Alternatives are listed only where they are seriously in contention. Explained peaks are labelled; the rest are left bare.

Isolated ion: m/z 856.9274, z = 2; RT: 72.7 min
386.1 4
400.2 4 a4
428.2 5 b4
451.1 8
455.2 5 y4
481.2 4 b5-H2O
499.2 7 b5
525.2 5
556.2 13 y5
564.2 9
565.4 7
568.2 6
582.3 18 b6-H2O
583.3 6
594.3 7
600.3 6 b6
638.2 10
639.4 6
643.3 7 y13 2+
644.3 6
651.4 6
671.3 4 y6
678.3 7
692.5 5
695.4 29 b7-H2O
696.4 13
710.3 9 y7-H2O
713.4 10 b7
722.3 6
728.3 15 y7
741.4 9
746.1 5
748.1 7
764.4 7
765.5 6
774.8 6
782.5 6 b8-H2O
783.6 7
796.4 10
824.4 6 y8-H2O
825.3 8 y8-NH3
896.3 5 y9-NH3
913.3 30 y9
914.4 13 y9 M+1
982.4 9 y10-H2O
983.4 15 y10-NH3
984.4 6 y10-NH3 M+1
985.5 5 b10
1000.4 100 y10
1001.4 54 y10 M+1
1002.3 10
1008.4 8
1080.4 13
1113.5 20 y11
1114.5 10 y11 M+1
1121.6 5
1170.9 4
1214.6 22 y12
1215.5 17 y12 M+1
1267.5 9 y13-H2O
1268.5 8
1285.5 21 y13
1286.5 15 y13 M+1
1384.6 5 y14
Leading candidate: ISQVATISANGDTHIGE (prob. 0.99)
Elemental formula: C71H117N21O28 | Theoretical neutral mass: 1711.8377 Da | Precursor mass error: +1.5 ppm | Matched intensity: 70% | Protein: Heat shock protein 60, mitochondrial (hsp60, Q09864) | Species: Schizosaccharomyces pombe | Observed mass: 1711.840 Da | Order not fixed by the main ion series: I1-Q3, A9-N10, H14-E17

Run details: The biological source of the sample is Schizosaccharomyces pombe OY26. The sample: strain: oy26; material: whole cell lysate; extract: in-gel digest with GluC. Digestion: Glu-C. Spectra were recorded on LTQ Orbitrap Elite using CID fragmentation. Low-resolution MS/MS; allow 0.5 m/z on fragment masses.